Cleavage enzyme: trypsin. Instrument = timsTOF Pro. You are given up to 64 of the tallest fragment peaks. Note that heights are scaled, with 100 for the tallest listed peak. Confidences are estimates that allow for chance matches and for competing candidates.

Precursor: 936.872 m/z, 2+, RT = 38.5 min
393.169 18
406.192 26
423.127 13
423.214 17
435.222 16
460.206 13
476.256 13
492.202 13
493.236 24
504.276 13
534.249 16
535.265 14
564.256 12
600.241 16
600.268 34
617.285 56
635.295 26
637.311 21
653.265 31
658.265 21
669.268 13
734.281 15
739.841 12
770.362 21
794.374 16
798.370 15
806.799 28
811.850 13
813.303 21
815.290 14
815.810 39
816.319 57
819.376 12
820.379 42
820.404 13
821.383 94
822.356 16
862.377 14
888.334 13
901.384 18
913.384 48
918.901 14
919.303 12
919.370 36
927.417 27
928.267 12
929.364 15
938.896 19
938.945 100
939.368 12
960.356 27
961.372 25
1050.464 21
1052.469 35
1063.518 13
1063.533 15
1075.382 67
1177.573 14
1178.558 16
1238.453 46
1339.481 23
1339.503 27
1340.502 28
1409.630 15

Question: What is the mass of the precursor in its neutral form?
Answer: M = (m/z − 1.00728) × 2 = 1871.729 Da.

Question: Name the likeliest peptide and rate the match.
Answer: ELYQTYDFC[Carbamidomethyl]C[Carbamidomethyl]TNMK 0.99

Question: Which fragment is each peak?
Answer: y8 (1075.382), y12 2+ 13C (816.319), b5-H2O (617.285), b7 (913.384), y9 (1238.453), y12 2+ (815.810), y5 (653.265), y12-H2O 2+ (806.799), y10 13C (1340.502), y10 (1339.503), y7 (960.356), b5 (635.295), b3 (406.192), y4 (493.236), a6 (770.362), y6 (813.303), internal-YQT (393.169), b4 (534.249), b6 (798.370), y11 2+ (734.281), internal-DFC[Carbamidomethyl] (423.127)